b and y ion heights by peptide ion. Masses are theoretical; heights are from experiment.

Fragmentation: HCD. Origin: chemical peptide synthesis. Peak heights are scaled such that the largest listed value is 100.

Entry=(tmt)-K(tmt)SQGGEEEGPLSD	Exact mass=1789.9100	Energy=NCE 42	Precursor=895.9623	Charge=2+
mass/charge;relative abundance;annotation
134.045;4;y1+
221.077;13;y2+
334.161;3;y3+
431.214;9;y4+
488.235;3;y5+
523.306;87;b6++
587.428;40;b1+
587.827;90;b7++
652.348;83;b8++
674.460;12;b2+
680.859;100;b9++
729.385;14;b10++
802.519;14;b3+
859.540;9;b4+
916.562;12;b5+
1045.604;24;b6+
1174.647;19;b7+
1303.689;11;b8+
1360.711;17;b9+

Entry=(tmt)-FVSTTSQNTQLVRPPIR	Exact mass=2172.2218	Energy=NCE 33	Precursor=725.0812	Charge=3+
mass/charge;relative abundance;annotation
175.119;100;y1+
377.239;50;b1+
476.307;25;b2+
482.309;75;y4+
765.434;25;b5+
846.468;50;b13++
849.468;50;y15++
899.003;50;y16++
1000.062;50;b16++

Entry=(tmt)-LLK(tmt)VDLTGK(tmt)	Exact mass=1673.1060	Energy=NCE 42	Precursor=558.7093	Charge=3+
mass/charge;relative abundance;annotation
343.254;34;b1+
376.276;11;y1+
407.302;22;b3++
433.297;30;y2+
456.338;22;b2+
456.836;5;b4++
514.349;100;b5++
534.345;30;y3+
570.891;6;b6++
609.895;13;y7++
621.415;5;b7++
647.429;49;y4+
649.926;3;b8++
666.437;19;y8++
762.456;24;y5+
813.596;2;b3+
861.524;15;y6+
1027.692;6;b5+

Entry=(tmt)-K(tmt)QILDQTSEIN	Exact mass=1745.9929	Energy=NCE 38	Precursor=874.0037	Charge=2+
mass/charge;relative abundance;annotation
133.061;9;y1+
246.145;6;y2+
528.845;100;b5++
587.428;10;b1+
592.874;31;b6++
643.398;21;b7++
686.914;16;b8++
715.487;8;b2+
751.435;18;b9++
807.977;2;b10++
828.571;6;b3+
941.655;3;b4+
1056.682;11;b5+
1184.740;3;b6+

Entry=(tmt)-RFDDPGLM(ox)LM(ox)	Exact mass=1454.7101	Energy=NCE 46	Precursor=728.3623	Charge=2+
mass/charge;relative abundance;annotation
166.053;44;y1+
279.137;11;y2+
386.271;18;b1+
430.727;6;b5++
459.238;19;b6++
515.780;7;b7++
533.340;5;b2+
648.367;48;b3+
763.394;100;b4+
860.446;2;b5+
917.468;22;b6+
1030.552;5;b7+

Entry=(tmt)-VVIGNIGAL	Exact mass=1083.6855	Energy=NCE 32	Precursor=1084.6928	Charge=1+
mass/charge;relative abundance;annotation
329.239;58;b1+
373.245;2;y4+
428.307;100;b2+
541.391;63;b3+
598.413;34;b4+
657.393;2;y7+
712.456;96;b5+
756.461;2;y8+
825.540;46;b6+
882.561;27;b7+
953.598;20;b8+

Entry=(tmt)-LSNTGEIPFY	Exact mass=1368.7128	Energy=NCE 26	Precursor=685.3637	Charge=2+
mass/charge;relative abundance;annotation
329.150;6;y2+
426.202;47;y3+
539.286;2;y4+
645.377;2;b4+
702.398;2;b5+
831.441;40;b6+
944.525;100;b7+
1188.646;1;b9+

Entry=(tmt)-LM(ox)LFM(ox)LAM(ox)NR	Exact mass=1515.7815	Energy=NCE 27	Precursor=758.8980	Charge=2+
mass/charge;relative abundance;annotation
175.119;41;y1+
289.162;9;y2+
343.254;100;b1+
490.290;27;b2+
507.234;9;y4+
603.374;18;b3+
767.354;9;y6+
897.478;14;b5+
914.422;14;y7+
1010.562;18;b6+
1081.599;50;b7+